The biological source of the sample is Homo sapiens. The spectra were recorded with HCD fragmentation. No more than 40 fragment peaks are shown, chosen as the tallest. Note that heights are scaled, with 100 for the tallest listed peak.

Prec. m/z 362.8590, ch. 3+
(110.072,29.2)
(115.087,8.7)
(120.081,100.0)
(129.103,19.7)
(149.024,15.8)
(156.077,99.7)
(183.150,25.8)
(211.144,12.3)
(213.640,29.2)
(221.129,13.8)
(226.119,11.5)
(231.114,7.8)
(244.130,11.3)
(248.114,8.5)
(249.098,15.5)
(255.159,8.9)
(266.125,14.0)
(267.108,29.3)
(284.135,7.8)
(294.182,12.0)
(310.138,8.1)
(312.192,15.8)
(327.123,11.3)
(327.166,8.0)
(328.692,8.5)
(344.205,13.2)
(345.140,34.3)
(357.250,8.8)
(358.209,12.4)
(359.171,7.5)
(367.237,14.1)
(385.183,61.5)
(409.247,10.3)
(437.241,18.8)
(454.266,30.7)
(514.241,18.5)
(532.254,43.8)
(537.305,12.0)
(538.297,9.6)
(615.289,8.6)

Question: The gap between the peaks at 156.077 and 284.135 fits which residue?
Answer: The spacing of 128.058 matches glutamine (Q), whose residue mass is 128.059.

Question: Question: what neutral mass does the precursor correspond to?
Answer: Using (m/z − 1.00728) × 3, the mass is 1085.555 Da.

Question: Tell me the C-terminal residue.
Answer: The residue is histidine (H).

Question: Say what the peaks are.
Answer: 156.077 -> y1+ +H, 284.135 -> y2+ +Q, 385.183 -> y3+ +T, 532.254 -> y4+ +F, 244.130 -> b2+ +DK, 454.266 -> b4+ +PI, 266.125 -> y2-H2O+, 267.108 -> y2-NH3+, 514.241 -> y4-H2O+, 615.289 -> y5-H2O+, 226.119 -> b2-H2O+, 437.241 -> b4-NH3+, 537.305 -> b5-H2O+, 183.150 -> internal PI-CO, 211.144 -> internal PI, 294.182 -> internal PIT-H2O, 312.192 -> internal PIT, 110.072 -> immonium H, 120.081 -> immonium F

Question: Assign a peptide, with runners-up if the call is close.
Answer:
#1 DKPITFTQH, near certain

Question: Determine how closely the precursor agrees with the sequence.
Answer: Taking 362.8575 as the calculated m/z, the error equals +4.2 ppm.